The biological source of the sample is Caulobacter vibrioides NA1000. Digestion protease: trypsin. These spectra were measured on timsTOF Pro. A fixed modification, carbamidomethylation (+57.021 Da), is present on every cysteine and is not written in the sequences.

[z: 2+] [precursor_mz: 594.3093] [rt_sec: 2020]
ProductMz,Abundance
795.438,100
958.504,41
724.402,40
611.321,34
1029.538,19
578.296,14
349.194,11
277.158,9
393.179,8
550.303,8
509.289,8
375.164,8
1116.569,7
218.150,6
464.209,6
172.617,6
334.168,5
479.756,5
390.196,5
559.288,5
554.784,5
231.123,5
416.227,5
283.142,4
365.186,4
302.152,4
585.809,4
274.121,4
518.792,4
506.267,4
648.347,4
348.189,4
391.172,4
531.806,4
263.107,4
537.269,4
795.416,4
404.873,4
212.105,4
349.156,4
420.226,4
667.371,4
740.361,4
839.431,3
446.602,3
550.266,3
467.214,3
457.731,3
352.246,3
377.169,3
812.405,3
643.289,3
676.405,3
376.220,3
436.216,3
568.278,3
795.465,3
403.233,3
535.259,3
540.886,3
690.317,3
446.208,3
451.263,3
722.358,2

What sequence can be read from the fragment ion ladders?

Converting the precursor at m/z 594.3093 (2+) to neutral mass gives 1186.604 Da.

In the y series, reading runs from the C-terminus and begins at water plus a proton (19.018):
y2 218.150: +199.132 = perhaps A + K (order unknown)
y3 349.194: +131.044 = M
y5 611.321: +262.127 = perhaps V + Y (order unknown)
y6 724.402: +113.081 = L/I
y7 795.438: +71.036 = A
y8 958.504: +163.066 = Y
y9 1029.538: +71.034 = A
y10 1116.569: +87.031 = S
Difference between MH+ and the last y ion: 71.04 = A

Stepping through the b ions from the N-terminus, beginning from a proton (1.007):
b? 393.179: +392.172 = a gap, not read here
b? 464.209: +71.030 = A
b? 740.361: +276.152 = perhaps L/I + Y (order unknown)
b? 839.431: +99.070 = V
What remains between the final b ion and the whole peptide (MH+, less water)? 330.17 = a gap, not read here

Between the cleavages of b 740.361 and y 611.321, by the precursor mass: 163.06 = Y

These singly charged ions give only part of the sequence: ASAYALYVM(199.132 Da). L is written for L/I.

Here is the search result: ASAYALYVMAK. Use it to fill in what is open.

Gap 199.132 -> AK (199.132)
The peptide's calculated mass is 1186.606 Da.

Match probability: 99%
Annotated peaks: 212.105 (b3-H2O); 218.150 (y2); 302.152 (int. VMA); 348.189 (int. YAL); 349.194 (y3); 375.164 (b4-H2O); 376.220 (int. LYV); 393.179 (b4); 436.216 (a5); 446.208 (b5-H2O); 464.209 (b5); 479.756 (y8^2); 559.288 (b6-H2O); 611.321 (y5); 722.358 (b7-H2O); 724.402 (y6); 740.361 (b7); 795.438 (y7); 839.431 (b8); 958.504 (y8); 1029.538 (y9); 1116.569 (y10)